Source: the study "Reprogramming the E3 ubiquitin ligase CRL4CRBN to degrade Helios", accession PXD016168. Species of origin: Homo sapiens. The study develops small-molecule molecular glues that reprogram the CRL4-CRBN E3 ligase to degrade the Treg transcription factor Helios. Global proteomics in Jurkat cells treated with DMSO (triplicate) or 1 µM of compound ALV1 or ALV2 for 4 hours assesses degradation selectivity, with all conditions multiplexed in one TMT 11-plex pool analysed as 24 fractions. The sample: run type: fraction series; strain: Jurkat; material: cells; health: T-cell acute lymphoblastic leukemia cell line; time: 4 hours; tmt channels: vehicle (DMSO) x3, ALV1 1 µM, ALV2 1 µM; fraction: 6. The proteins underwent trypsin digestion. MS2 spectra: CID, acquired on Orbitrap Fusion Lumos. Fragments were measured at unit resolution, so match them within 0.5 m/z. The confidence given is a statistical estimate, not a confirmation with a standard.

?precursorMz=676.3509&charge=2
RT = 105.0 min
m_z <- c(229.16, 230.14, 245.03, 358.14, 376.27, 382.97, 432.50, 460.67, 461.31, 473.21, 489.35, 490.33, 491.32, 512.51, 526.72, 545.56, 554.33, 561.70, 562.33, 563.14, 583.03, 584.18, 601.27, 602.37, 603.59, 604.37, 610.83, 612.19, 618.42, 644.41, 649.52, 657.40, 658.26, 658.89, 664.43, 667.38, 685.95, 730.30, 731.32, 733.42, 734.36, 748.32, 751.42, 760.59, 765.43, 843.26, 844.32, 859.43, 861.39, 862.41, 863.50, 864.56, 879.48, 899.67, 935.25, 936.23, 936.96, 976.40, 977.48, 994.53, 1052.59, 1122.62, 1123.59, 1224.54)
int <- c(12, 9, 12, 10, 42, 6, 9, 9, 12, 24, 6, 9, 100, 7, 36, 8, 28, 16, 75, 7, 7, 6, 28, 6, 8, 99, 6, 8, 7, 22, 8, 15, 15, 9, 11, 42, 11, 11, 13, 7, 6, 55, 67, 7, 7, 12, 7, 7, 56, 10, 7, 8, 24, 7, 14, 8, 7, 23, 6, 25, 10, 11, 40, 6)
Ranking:
#1 DELDQFLDK[TMT6plex]	very high, 99%
Molecular formula: C57[13C]4H95N12[15N]O21
Share of listed intensity explained: 57%
Backbone bonds with an ion: 7 of 8
Source protein: Ribosome biogenesis protein BOP1 (BOP1, Q14137)
Residues: 167-175
Species: Homo sapiens
Neutral mass: 1350.687 Da
Assigned peaks: y2 = 491.32 | y3 = 604.37 | y4 = 751.42 | b7 = 861.39 | b6 = 748.32 | prec-18^2 = 667.38 | y1 = 376.27 | y7^2 = 554.33 | b5 = 601.27 | y6 = 994.53 | b4 = 473.21 | y5 = 879.48 | b8 = 976.40 | b6-17 = 731.32 | b2 = 245.03 | b6-18 = 730.30 | b3 = 358.14 | b7 isotope = 862.41 | y4-18 = 733.42 | b5 isotope = 602.37